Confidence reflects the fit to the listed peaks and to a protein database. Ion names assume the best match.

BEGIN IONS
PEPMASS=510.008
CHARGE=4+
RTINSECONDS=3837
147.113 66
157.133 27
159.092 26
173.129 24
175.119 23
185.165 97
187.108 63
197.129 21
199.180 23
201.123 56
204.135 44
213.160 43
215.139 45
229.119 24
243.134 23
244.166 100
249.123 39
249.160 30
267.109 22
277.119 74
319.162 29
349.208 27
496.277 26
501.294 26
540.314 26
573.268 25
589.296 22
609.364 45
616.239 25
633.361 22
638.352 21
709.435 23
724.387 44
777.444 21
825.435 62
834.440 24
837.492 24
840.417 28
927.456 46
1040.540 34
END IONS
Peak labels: y1+ = 147.11, b2+ = 267.11, y9++ = 540.31, b5+ = 616.24, y11-H2O++ = 638.35, y6+ = 709.44, y7+ = 837.49
Proposed peptide: EHEGYQDVLEQLQAHIK (0.90)
Modified residues: none; Formula: C89H137N25O30; Theoretical neutral mass: 2035.9963 Da; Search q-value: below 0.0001; Measured neutral mass: 2036.003 Da

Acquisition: Taxon: Maribacter sp. MAR_2009_72. Sample details: strain: MAR_2009_72 (DSM 29384); material: cells; medium: HaHa_100V with 0.3 g/L casamino acids; treatment: galactose; dose: 2 g/L; time: harvest at OD600 0.25. Protease used: trypsin. MS/MS on Q Exactive HF, fragmentation by HCD.